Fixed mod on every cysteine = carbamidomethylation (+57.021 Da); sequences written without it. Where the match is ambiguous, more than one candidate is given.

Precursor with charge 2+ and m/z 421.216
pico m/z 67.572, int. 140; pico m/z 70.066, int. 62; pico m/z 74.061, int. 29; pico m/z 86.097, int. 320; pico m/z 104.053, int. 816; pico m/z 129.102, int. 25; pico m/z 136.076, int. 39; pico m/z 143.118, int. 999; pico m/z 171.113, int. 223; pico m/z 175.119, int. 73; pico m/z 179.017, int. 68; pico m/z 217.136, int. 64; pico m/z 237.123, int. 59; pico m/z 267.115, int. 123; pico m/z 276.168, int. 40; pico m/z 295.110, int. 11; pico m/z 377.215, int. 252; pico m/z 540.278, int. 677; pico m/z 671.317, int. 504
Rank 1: GLMYTTR
Confidence: very strong
PTMs: none | Source protein: 3-hydroxy acid dehydrogenase, NADP-dependent / malonic semialdehyde reductase (ydfG, Q88DG3) | Residues: 113-119 | Neutral mass: 840.417 Da | Order not shown by the fragments: G1-L2
Marked peaks: {"imm. T": 74.061, "imm. L/I": 86.097, "imm. M": 104.053, "imm. Y": 136.076, "a2": 143.118, "b2": 171.113, "y1": 175.119, "int. MY-CO": 267.115, "y2": 276.168, "int. MY": 295.110, "y3": 377.215, "y4": 540.278, "y5": 671.317}

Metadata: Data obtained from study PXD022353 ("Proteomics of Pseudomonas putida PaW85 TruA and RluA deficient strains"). The sample was prepared from Pseudomonas putida KT2440. Sample conditions: strain: PaW85 (KT2440 isogenic); material: whole cells; genotype: rluA deletion; medium: M9 glucose + casamino acids; time: mid-log phase. Protease: trypsin. Instrument for these spectra: LTQ Orbitrap XL.